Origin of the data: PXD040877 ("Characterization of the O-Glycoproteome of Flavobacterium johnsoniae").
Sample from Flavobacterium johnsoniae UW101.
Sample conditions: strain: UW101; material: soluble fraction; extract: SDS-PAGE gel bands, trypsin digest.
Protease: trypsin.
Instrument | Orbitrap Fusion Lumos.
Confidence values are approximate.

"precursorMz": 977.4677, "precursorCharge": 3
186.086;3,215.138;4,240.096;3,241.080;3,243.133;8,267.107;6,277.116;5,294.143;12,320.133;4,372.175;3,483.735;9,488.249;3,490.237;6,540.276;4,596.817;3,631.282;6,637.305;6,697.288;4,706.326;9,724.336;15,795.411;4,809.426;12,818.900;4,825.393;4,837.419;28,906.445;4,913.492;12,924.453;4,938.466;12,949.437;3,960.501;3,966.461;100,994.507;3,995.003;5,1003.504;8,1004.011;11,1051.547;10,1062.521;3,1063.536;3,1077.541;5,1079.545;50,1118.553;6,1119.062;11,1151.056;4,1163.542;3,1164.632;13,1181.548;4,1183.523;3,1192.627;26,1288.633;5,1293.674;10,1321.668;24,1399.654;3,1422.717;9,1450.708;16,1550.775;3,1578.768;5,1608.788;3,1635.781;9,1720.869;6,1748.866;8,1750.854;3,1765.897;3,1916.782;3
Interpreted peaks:
internal-QG 186.086
internal-IE-CO 215.138
internal-IE 243.133
internal-HE 267.107
y2-NH3+ 277.116
y2+ 294.143
internal-LEE 372.175
b8++ 483.735
b4+ 490.237
b9++ 540.276
b10++ 596.817
y5+ 631.282
b5+ 637.305
b6-H2O+ 706.326
b6+ 724.336
a7+ 809.426
b7+ 837.419
a8+ 938.466
b8-NH3+ 949.437
b8+ 966.461
b17-H2O++ 994.507
b17-NH3++ 995.003
b17++ 1003.504
b17++ 13C 1004.011
a9+ 1051.547
b9-NH3+ 1062.521
b9+ 1079.545
a10+ 1164.632
b10+ 1192.627
a11+ 1293.674
b11+ 1321.668
a12+ 1422.717
b12+ 1450.708
a13+ 1550.775
b13+ 1578.768
b14+ 1635.781
a15+ 1720.869
b15+ 1748.866
Potential peptides:
  RFGEFSIEILEEQGLKEFM[Oxidation]HEAFQ, 0.99
Chemical formula: C133H196N32O41S
Error: -4.9 ppm
Bonds covered: 15 of 23
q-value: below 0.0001